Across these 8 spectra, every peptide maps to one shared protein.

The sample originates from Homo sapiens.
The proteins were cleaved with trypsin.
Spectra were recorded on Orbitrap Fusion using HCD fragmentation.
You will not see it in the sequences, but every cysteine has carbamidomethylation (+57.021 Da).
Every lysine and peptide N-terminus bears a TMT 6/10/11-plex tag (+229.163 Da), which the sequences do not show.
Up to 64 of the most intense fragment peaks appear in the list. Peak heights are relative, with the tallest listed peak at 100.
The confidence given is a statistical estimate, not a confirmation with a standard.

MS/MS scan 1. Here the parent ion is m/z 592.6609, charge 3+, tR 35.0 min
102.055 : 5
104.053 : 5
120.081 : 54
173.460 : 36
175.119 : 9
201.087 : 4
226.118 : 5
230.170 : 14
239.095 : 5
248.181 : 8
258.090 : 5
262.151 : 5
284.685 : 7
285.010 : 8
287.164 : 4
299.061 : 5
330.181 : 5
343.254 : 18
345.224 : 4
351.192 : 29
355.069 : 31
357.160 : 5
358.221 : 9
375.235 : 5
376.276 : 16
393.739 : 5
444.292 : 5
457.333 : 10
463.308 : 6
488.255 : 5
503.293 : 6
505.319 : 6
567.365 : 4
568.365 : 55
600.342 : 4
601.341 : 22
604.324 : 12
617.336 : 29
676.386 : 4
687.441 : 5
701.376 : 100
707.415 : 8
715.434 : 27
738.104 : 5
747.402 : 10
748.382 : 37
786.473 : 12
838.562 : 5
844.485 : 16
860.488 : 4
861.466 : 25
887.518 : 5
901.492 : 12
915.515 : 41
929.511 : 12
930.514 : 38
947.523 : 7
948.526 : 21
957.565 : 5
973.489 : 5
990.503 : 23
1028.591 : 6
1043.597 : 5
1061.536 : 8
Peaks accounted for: E immonium (102.055); M immonium (104.053); F immonium (120.081); y1 (175.119); int AE (201.087); int PQ (226.118); tag ion (230.170); y2 (262.151); b1 (343.254); y3 (375.235); y4 (503.293); b3 (568.365); y5 (617.336); a4 (687.441); b4 (715.434); y6 (748.382); b5 (786.473); y7 (861.466); a6 (887.518); b6 (915.515); y8 (990.503); b7 (1028.591); y9 (1061.536)
ID: LPQFAEIMNQISR
Assignment confidence: near certain

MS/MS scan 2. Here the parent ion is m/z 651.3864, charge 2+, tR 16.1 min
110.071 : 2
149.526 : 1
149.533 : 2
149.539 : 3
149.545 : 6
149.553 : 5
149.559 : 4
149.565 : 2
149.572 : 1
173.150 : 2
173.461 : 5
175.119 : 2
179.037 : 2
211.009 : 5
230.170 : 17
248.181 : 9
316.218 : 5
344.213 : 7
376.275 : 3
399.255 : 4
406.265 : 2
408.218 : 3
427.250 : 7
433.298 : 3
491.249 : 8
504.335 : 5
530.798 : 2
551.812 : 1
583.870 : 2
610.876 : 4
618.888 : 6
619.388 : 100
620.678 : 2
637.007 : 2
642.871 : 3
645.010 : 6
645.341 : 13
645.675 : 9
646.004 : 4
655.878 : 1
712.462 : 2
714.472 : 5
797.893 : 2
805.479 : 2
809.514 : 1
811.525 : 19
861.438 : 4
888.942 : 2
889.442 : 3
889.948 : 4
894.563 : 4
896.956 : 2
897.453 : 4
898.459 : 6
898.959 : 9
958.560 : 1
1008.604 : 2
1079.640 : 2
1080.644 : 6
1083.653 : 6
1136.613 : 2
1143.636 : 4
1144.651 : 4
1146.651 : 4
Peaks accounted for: tag ion (230.170); a1 (316.218); b1 (344.213); y1 (376.275); y6²⁺ (406.265); b2-CH4SO (427.250); y2 (433.298); b2 (491.249); y3 (504.335); parent-CH4SO²⁺ (619.388); parent-NH3²⁺ (642.871); y5 (714.472); b6-CH4SO (805.479); y6 (811.525); y7-CH4SO (894.563); y7 (958.560)
ID: NM(ox)PPIAGK
Assignment confidence: near certain

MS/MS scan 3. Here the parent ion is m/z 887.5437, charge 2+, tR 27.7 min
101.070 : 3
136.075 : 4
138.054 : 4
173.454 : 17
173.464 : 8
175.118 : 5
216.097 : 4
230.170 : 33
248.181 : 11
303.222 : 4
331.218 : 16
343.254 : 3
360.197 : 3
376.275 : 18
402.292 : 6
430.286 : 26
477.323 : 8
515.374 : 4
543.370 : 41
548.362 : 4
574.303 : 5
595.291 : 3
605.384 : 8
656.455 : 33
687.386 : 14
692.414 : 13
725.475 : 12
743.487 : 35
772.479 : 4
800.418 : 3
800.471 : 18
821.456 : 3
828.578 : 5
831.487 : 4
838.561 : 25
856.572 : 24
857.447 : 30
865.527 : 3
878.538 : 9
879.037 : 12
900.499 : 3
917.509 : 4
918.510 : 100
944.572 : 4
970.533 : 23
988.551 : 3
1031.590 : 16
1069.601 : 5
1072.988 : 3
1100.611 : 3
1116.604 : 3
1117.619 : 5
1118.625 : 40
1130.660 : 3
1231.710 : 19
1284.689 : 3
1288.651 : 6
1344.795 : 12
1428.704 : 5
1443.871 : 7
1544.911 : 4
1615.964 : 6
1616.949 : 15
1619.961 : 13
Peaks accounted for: int SGA (216.097); tag ion (230.170); a1 (303.222); b1 (331.218); y1 (376.275); a2 (402.292); b2 (430.286); y2 (477.323); a3 (515.374); b3 (543.370); y3 (548.362); y4 (605.384); b4 (656.455); y5 (692.414); b5-H2O (725.475); b5 (743.487); y6 (821.456); a6 (828.578); b6-H2O (838.561); b6 (856.572); parent-H2O²⁺ (878.538); parent-H2O²⁺ 13C (879.037); y7-H2O (900.499); y7 (918.510); y8 (1031.590); y9-H2O (1100.611); y9 (1118.625); y10 (1231.710); y11 (1344.795); y12 (1443.871)
ID: TVLISLPESGATK
Assignment confidence: near certain

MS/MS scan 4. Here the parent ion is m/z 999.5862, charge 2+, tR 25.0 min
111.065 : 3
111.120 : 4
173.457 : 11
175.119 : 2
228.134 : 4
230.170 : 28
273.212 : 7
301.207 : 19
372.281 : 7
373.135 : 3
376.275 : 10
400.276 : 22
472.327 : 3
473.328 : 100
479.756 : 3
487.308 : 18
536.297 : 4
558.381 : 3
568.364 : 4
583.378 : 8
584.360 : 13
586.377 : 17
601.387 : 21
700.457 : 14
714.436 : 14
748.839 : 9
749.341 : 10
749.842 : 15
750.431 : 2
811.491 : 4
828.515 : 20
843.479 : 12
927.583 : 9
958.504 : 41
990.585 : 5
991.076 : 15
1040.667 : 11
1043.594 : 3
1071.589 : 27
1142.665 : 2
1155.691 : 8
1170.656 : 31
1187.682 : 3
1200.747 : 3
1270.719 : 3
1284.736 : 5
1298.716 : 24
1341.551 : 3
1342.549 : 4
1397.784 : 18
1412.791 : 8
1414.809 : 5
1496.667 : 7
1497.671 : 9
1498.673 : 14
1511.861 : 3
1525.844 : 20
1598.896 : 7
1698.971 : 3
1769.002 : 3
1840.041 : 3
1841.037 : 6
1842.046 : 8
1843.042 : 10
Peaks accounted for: int VQ (228.134); tag ion (230.170); a1 (273.212); b1 (301.207); a2 (372.281); int QED (373.135); y1 (376.275); b2 (400.276); y2 (473.328); b3 (487.308); a4 (558.381); b4-H2O (568.364); y3-H2O (583.378); y3-NH3 (584.360); b4 (586.377); y3 (601.387); y4 (700.457); b5 (714.436); y5-NH3 (811.491); y5 (828.515); b6 (843.479); y6 (927.583); b7 (958.504); parent-H2O²⁺ (990.585); parent-NH3²⁺ (991.076); y7 (1040.667); a8 (1043.594); b8 (1071.589); a9 (1142.665); y8 (1155.691); b9 (1170.656); a10 (1270.719); y9 (1284.736); b10 (1298.716); b11 (1397.784); y10 (1412.791); y11 (1511.861); b12 (1525.844); y12 (1598.896)
ID: AVSVQEDLVQVQPK
Assignment confidence: near certain

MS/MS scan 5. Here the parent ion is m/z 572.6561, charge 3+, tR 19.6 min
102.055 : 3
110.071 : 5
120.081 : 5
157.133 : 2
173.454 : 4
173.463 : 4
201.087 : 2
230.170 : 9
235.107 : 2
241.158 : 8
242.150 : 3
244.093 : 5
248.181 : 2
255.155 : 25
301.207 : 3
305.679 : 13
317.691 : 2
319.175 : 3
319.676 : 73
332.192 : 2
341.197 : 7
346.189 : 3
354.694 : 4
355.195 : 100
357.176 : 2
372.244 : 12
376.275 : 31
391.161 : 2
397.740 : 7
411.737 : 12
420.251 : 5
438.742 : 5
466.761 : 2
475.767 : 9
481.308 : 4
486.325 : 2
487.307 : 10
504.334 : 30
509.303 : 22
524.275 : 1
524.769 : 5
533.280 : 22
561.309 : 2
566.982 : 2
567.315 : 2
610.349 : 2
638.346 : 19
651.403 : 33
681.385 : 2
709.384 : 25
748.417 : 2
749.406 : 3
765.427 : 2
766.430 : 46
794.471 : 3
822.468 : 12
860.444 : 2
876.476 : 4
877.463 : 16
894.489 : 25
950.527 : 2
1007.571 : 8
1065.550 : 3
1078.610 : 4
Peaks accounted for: E immonium (102.055); H immonium (110.071); F immonium (120.081); int EA (201.087); tag ion (230.170); int LQ (242.150); int QD (244.093); b3²⁺ (255.155); b1 (301.207); y3-NH3²⁺ (317.691); b4²⁺ (319.676); b5-H2O²⁺ (346.189); b5²⁺ (355.195); int LQD (357.176); b2 (372.244); y1 (376.275); int QDF (391.161); b6²⁺ (411.737); y5-H2O²⁺ (438.742); b7-H2O²⁺ (466.761); b7²⁺ (475.767); a3 (481.308); y2-H2O (486.325); y2-NH3 (487.307); y2 (504.334); b3 (509.303); b8-H2O²⁺ (524.275); b8-NH3²⁺ (524.769); b8²⁺ (533.280); parent-NH3³⁺ (566.982); parent-NH3³⁺ 13C (567.315); a4 (610.349); b4 (638.346); y3 (651.403); a5 (681.385); b5 (709.384); y4-H2O (748.417); y4-NH3 (749.406); y4 (766.430); a6 (794.471); b6 (822.468); y5-H2O (876.476); y5-NH3 (877.463); y5 (894.489); b7 (950.527); y6 (1007.571); b8 (1065.550); y7 (1078.610)
ID: AAHEALQDFQK
Assignment confidence: near certain

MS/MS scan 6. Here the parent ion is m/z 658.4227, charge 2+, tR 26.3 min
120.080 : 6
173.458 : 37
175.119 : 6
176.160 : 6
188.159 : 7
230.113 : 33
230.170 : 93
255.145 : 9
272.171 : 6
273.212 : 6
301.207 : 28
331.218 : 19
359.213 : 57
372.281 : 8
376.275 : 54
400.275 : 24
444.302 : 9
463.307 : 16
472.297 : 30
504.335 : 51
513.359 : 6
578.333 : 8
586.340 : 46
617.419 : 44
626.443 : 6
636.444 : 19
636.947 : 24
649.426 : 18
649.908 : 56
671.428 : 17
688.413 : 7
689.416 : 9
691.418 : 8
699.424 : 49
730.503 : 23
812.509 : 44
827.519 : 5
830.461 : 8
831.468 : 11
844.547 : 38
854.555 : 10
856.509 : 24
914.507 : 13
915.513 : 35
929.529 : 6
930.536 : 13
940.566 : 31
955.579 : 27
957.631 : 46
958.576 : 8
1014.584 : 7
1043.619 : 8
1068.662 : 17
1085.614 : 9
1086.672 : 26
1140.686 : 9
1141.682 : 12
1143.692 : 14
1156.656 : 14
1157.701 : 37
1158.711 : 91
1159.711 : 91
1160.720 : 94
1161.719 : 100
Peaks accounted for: tag ion (230.170); a1 (331.218); b1 (359.213); y1 (376.275); a2 (444.302); b2 (472.297); y2 (504.335); b3 (586.340); y3 (617.419); parent-NH3²⁺ (649.908); a4 (671.428); b4 (699.424); y4 (730.503); b5 (812.509); y5-NH3 (827.519); y5 (844.547); b6 (940.566); y6 (957.631)
ID: ELNLLQK
Assignment confidence: near certain
Probable second peptide in the scan: AVPEGFVIPR [z=2] - y1 (175.119); y2 (272.171); b2 (400.275); y6 (688.413); b6 (830.461); y8 (914.507); b7 (929.529)

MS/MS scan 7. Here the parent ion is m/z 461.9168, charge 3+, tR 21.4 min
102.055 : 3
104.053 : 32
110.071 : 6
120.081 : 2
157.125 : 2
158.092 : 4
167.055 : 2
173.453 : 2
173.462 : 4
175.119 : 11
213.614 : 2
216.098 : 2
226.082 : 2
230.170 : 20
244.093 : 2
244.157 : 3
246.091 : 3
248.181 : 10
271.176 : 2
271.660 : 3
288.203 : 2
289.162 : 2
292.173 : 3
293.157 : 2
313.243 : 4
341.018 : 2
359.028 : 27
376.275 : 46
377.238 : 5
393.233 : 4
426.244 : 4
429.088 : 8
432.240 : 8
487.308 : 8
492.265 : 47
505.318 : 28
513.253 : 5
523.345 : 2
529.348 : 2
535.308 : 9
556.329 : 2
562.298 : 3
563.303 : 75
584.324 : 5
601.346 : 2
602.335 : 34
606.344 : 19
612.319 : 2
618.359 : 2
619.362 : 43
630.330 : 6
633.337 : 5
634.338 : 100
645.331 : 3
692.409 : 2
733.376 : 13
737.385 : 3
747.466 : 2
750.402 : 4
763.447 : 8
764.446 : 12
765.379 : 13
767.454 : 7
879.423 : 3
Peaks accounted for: E immonium (102.055); M immonium (104.053); F immonium (120.081); int NE-CO (216.098); int NE-H2O (226.082); tag ion (230.170); int NE (244.093); y2-H2O²⁺ (244.157); int MN (246.091); y1 (376.275); b1 (377.238); y2-H2O (487.308); b2 (492.265); y2 (505.318); a3 (535.308); b3 (563.303); y3-H2O (601.346); y3-NH3 (602.335); a4 (606.344); y3 (619.362); b4 (634.338); y4-NH3 (733.376); a5 (737.385); y4 (750.402); b5 (765.379); b6 (879.423)
ID: FDAAMNEK
Assignment confidence: near certain

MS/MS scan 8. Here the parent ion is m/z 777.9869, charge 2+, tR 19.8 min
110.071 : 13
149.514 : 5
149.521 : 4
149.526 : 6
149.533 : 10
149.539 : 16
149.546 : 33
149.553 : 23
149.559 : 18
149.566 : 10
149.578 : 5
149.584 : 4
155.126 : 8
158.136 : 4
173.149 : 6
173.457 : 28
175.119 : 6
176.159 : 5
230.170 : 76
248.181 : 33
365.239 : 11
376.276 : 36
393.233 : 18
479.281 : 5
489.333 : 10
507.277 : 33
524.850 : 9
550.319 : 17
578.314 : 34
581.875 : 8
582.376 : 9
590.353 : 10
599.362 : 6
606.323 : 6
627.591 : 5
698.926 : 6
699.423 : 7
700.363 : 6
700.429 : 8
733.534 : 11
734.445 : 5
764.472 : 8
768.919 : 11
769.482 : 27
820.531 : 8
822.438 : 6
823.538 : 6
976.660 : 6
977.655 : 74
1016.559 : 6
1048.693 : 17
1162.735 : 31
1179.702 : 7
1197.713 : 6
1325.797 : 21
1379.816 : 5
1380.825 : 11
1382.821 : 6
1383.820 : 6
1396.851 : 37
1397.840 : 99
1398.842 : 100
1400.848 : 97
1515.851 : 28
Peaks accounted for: tag ion (230.170); a1 (365.239); y1 (376.276); b1 (393.233); a2 (479.281); y4²⁺ (489.333); b2 (507.277); y5²⁺ (524.850); a3 (550.319); b3 (578.314); y6²⁺ (581.875); y6²⁺ 13C (582.376); b6²⁺ (590.353); y2 (733.534); b5 (822.438); y4 (977.655); y5 (1048.693); y6 (1162.735); b6 (1179.702)
ID: YNAPFKK
Assignment confidence: very likely

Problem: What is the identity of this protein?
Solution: Dynein axonemal heavy chain 8 (DNAH8, Q96JB1).